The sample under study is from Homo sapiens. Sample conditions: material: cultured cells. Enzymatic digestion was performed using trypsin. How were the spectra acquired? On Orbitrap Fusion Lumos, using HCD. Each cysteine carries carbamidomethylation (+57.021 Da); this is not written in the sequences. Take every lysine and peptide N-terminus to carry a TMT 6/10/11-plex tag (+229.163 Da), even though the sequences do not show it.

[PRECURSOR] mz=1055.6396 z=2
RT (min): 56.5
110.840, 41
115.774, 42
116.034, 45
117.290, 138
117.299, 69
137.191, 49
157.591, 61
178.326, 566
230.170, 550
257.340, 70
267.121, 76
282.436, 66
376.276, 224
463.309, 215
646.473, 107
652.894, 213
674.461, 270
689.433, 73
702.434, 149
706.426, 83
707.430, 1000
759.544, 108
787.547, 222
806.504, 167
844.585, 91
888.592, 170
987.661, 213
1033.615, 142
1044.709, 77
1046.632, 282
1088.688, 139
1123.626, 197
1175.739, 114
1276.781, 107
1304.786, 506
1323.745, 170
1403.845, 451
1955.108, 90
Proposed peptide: SKITVTSEVPFSK
Probability correct: 99%
Modified residues: only the fixed ones
Molecular formula: C88[13C]12H167N18[15N]3O27
Backbone bonds with an ion: 9 of 12
Organism: Homo sapiens
Observed mass: 2109.265 Da
Marked peaks:
m/z 376.276: y1
m/z 463.309: y2
m/z 707.430: y4
m/z 806.504: y5
m/z 1123.626: y8
m/z 1323.745: y10
m/z 674.461: b2
m/z 787.547: b3
m/z 888.592: b4
m/z 987.661: b5
m/z 1175.739: b7
m/z 1304.786: b8
m/z 652.894: b8^2
m/z 1403.845: b9
m/z 702.434: b9^2
m/z 646.473: a2
m/z 759.544: a3
m/z 1046.632: prec-H2O^2
m/z 230.170: intact tag